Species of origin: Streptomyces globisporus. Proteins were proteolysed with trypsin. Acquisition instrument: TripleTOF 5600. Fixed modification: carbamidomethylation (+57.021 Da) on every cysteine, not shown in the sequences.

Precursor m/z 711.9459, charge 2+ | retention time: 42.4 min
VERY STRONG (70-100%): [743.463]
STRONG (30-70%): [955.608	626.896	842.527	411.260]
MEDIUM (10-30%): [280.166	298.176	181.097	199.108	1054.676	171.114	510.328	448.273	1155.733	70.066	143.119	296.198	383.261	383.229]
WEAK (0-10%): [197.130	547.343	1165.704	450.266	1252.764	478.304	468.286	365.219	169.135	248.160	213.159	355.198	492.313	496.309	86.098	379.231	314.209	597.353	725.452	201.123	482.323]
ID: GIPTVLVPVVSLTK (confidence 99%)
Elemental formula: C67H119N15O18
Theoretical neutral mass: 1421.8858 Da
Precursor error: -6.0 ppm
Explained intensity: 89%
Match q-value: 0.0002
Neutral mass: 1421.877 Da
Fragment annotation:
743.463 → y7
955.608 → y9
626.896 → y12^2
842.527 → y8
411.260 → int IPTV
280.166 → int PTV-H2O
298.176 → int PTV
181.097 → int PT-H2O
199.108 → int PT
1054.676 → y10
171.114 → b2
510.328 → int PTVLV
448.273 → y4
1155.733 → y11
70.066 → P immonium
143.119 → a2
296.198 → int VPV
383.229 → int PVVS
547.343 → y5
450.266 → b5-H2O
1252.764 → y12
478.304 → y9^2
468.286 → b5
248.160 → y2
213.159 → int VL
496.309 → int PVVSL
86.098 → L/I immonium
725.452 → y7-H2O
201.123 → int TV